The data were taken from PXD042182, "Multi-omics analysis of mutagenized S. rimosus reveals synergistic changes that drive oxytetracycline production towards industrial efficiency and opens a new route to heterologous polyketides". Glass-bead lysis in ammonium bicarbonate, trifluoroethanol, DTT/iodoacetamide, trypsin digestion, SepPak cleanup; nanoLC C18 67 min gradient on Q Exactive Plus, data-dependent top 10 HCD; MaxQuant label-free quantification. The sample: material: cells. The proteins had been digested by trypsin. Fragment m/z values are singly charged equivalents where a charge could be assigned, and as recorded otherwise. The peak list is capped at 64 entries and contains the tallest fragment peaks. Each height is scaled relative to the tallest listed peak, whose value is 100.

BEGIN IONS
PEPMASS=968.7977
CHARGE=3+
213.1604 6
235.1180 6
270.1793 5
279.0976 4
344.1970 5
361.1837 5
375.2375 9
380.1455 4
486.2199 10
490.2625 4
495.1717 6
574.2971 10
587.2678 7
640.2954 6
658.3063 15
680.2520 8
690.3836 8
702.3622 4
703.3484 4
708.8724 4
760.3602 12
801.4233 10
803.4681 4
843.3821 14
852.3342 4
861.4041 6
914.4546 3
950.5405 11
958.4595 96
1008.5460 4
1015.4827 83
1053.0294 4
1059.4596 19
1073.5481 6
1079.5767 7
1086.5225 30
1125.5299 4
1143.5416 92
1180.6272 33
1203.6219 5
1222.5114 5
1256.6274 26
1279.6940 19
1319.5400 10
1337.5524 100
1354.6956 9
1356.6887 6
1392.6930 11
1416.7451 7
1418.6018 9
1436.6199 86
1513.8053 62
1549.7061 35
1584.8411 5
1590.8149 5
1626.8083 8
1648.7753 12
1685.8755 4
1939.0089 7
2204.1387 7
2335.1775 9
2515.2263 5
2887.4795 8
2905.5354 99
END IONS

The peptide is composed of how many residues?
29 residues.

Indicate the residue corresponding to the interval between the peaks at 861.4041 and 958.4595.
The residue matching the gap of 97.0554 is proline (P), residue mass 97.0528.

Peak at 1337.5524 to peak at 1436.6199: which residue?
Gap: 99.0675 | Match: valine (V) | Residue mass: 99.0684

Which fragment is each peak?
  361.18 y3
  574.30 y5
  760.36 y7
  861.40 y8
  958.46 y9
  1015.48 y10
  1086.52 y11
  1143.54 y12
  1256.63 y13
  486.22 b5
  587.27 b6
  658.31 b7
  843.38 b9
  1059.46 b11
  1337.55 b13
  1436.62 b14
  1549.71 b15
  1648.78 b16
  1125.53 y12-H2O
  640.30 b7-H2O
  1319.54 b13-H2O
  1418.60 b14-H2O
  213.16 int VI
  270.18 int VLG
  279.10 int YD
  380.15 int DTY
  495.17 int DTYD

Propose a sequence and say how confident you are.
#1 PGTTETAGQDTYDVIVLGAGPTGENVADR (very high)

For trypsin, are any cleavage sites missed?
None.